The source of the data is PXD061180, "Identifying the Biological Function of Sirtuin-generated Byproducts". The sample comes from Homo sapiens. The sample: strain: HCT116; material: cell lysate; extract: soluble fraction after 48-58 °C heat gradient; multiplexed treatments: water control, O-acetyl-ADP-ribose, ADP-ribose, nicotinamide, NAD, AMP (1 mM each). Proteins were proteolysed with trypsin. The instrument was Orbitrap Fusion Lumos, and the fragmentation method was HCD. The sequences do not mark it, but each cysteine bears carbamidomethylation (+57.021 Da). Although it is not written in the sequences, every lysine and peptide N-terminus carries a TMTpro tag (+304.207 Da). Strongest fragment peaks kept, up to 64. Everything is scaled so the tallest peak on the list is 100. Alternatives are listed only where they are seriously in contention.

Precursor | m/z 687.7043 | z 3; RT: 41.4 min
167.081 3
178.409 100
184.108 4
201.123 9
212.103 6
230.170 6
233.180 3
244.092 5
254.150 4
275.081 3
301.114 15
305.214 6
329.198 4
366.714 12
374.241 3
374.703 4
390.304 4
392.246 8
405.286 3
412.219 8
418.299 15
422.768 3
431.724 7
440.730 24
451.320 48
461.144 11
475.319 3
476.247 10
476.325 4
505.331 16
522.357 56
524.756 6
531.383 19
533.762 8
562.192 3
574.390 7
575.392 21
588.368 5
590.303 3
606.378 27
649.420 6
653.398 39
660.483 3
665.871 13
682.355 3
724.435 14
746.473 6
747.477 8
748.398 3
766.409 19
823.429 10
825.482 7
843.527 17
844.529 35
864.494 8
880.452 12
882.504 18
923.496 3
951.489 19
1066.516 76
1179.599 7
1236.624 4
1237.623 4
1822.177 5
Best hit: SLTCGGADIGTAMAK (confident)
Modifications: only the fixed ones
Theoretical neutral mass: 2060.0891 Da
Source protein: Alpha-aminoadipic semialdehyde dehydrogenase (ALDH7A1, P49419)
Residues: 249-263
Taxon: Homo sapiens
Cleavage: one end was not made by the enzyme
Order not fixed by the main ion series: none
Fragment matches: 244.092 -> internal-GAD | 275.081 -> internal-CGG | 301.114 -> internal-GGAD | 305.214 -> intact tag | 392.246 -> b1 | 451.320 -> y1 | 505.331 -> b2 | 522.357 -> y2 | 588.368 -> b3-H2O | 606.378 -> b3 | 653.398 -> y3 | 724.435 -> y4 | 748.398 -> b4-H2O | 766.409 -> b4 | 823.429 -> b5 | 825.482 -> y5 | 864.494 -> y6-H2O | 880.452 -> b6 | 882.504 -> y6 | 923.496 -> a7 | 951.489 -> b7 | 1066.516 -> b8 | 1179.599 -> b9 | 1236.624 -> b10 | 1237.623 -> b10 M+1